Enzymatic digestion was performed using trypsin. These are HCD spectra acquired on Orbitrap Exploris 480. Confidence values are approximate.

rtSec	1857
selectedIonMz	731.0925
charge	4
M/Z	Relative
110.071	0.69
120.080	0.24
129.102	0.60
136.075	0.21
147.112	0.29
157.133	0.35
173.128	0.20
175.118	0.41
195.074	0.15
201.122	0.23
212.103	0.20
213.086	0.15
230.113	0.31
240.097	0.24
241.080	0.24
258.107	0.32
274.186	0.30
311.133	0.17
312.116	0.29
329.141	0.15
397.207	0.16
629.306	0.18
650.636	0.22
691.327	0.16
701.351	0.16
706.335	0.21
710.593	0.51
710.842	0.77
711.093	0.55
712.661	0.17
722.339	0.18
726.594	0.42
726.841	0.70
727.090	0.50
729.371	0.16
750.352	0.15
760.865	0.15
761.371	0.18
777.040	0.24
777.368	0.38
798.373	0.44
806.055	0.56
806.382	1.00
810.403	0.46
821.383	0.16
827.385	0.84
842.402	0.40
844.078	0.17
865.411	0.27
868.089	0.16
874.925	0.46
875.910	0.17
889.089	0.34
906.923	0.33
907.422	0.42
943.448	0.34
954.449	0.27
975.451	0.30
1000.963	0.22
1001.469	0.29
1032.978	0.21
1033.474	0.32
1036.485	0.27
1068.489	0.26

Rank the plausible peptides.
QEALSGSLADHEYTARPNAFGM(ox)AQANR
Chance of being right: 0.99

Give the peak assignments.
y23^3+ = 827.385 | p-NH3^4+ = 726.841 | immonium H = 110.071 | p-NH3^4+ M+1 = 727.090 | y15-CH4SO^2+ = 810.403 | y16-CH4SO^2+ = 874.925 | y22^3+ = 798.373 | y16^2+ M+1 = 907.422 | p-H2O^4+ = 726.594 | y1 = 175.118 | y15^2+ = 842.402 | y17-CH4SO^2+ = 943.448 | y16^2+ = 906.923 | y18^2+ M+1 = 1033.474 | b2 = 258.107 | a2 = 230.113 | y17^2+ = 975.451 | y18-CH4SO^2+ M+1 = 1001.469 | b3-NH3 = 312.116 | b10-H2O = 954.449 | y19-CH4SO^2+ = 1036.485 | b16^2+ = 865.411 | y19^2+ = 1068.489 | b2-H2O = 240.097 | immonium F = 120.080 | b2-NH3 = 241.080 | LS internal = 201.122 | y17^3+ = 650.636 | y18-CH4SO^2+ = 1000.963 | immonium Y = 136.075 | y6 = 706.335 | y18^2+ = 1032.978 | PN internal = 212.103 | LS-CO internal = 173.128 | y14^2+ M+1 = 761.371 | y19^3+ = 712.661 | b3-H2O = 311.133 | b3 = 329.141 | y14^2+ = 760.865 | y20^3+ = 750.352

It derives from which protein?
Histone lysine demethylase PHF8 (PHF8, Q9UPP1), residues 978 to 1004.